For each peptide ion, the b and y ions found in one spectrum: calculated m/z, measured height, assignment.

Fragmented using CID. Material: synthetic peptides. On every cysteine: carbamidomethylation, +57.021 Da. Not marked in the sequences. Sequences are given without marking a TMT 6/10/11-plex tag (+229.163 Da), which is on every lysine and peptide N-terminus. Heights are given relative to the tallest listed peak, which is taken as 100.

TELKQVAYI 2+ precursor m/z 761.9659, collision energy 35
peak 331.218 I=2.0 <b1>
peak 460.260 I=6.0 <b2>
peak 465.805 I=5.0 <b4^2>
peak 529.834 I=32.0 <b5^2>
peak 573.345 I=2.0 <b3>
peak 579.368 I=48.0 <b6^2>
peak 593.329 I=3.0 <y5>
peak 614.887 I=100.0 <b7^2>
peak 696.419 I=63.0 <b8^2>
peak 930.602 I=3.0 <b4>
peak 950.587 I=5.0 <y6>
peak 1058.661 I=2.0 <b5>
peak 1063.671 I=6.0 <y7>
peak 1157.729 I=2.0 <b6>
peak 1192.714 I=4.0 <y8>
peak 1228.767 I=2.0 <b7>

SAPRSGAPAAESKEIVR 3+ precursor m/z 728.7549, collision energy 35
peak 274.187 I=1.1 <y2>
peak 317.202 I=6.9 <b1>
peak 321.200 I=3.4 <b4^2>
peak 387.271 I=18.4 <y3>
peak 388.239 I=13.8 <b2>
peak 393.227 I=2.3 <b6^2>
peak 428.746 I=8.0 <b7^2>
peak 437.290 I=2.3 <y5^2>
peak 477.272 I=1.1 <b8^2>
peak 480.806 I=41.4 <y6^2>
peak 512.790 I=5.7 <b9^2>
peak 516.314 I=2.3 <y4>
peak 545.327 I=4.6 <y7^2>
peak 548.309 I=4.6 <b10^2>
peak 580.845 I=6.9 <y8^2>
peak 612.830 I=21.8 <b11^2>
peak 616.364 I=2.3 <y9^2>
peak 641.393 I=5.7 <b4>
peak 656.346 I=10.3 <b12^2>
peak 664.890 I=21.8 <y10^2>
peak 700.409 I=8.0 <y11^2>
peak 772.436 I=16.1 <y13^2>
peak 785.447 I=4.6 <b6>
peak 834.975 I=14.9 <b13^2>
peak 856.484 I=6.9 <b7>
peak 873.572 I=3.4 <y5>
peak 899.497 I=100.0 <b14^2>
peak 934.531 I=8.0 <y16^2>
peak 956.039 I=50.6 <b15^2>
peak 960.604 I=18.4 <y6>
peak 1005.573 I=95.4 <b16^2>
peak 1024.574 I=3.4 <b9>
peak 1089.646 I=3.4 <y7>
peak 1095.611 I=2.3 <b10>
peak 1160.684 I=4.6 <y8>
peak 1224.653 I=14.9 <b11>
peak 1231.721 I=2.3 <y9>
peak 1311.685 I=2.3 <b12>
peak 1328.774 I=8.0 <y10>
peak 1456.832 I=2.3 <y12>
peak 1543.864 I=1.1 <y13>

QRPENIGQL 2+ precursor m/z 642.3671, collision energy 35
peak 260.160 I=1.0 <y2>
peak 317.182 I=1.0 <y3>
peak 358.229 I=4.0 <b1>
peak 370.716 I=8.0 <b4^2>
peak 427.738 I=13.0 <b5^2>
peak 484.280 I=10.0 <b6^2>
peak 512.790 I=10.0 <b7^2>
peak 514.330 I=10.0 <b2>
peak 544.309 I=2.0 <y5>
peak 576.820 I=100.0 <b8^2>
peak 611.383 I=3.0 <b3>
peak 740.425 I=8.0 <b4>
peak 770.404 I=6.0 <y7>
peak 854.468 I=4.0 <b5>
peak 926.505 I=4.0 <y8>
peak 967.552 I=4.0 <b6>
peak 1024.574 I=8.0 <b7>
peak 1152.632 I=1.0 <b8>

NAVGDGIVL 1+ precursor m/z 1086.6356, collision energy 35
peak 344.254 I=6.0 <y3>
peak 415.250 I=12.0 <b2>
peak 514.319 I=21.0 <b3>
peak 571.340 I=6.0 <b4>
peak 686.367 I=100.0 <b5>
peak 743.430 I=29.0 <y8>
peak 856.473 I=82.0 <b7>
peak 955.541 I=79.0 <b8>

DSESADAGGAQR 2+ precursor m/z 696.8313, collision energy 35
peak 345.197 I=11.0 <b1>
peak 431.236 I=3.0 <y4>
peak 432.229 I=4.0 <b2>
peak 488.258 I=3.0 <y5>
peak 559.295 I=100.0 <y6>
peak 561.272 I=15.0 <b3>
peak 648.304 I=7.0 <b4>
peak 674.322 I=11.0 <y7>
peak 719.341 I=3.0 <b5>
peak 745.359 I=3.0 <y8>
peak 832.391 I=12.0 <y9>
peak 834.368 I=98.0 <b6>
peak 905.405 I=7.0 <b7>
peak 961.433 I=4.0 <y10>
peak 962.426 I=7.0 <b8>
peak 1019.448 I=5.0 <b9>
peak 1048.465 I=15.0 <y11>
peak 1090.485 I=6.0 <b10>
peak 1218.544 I=6.0 <b11>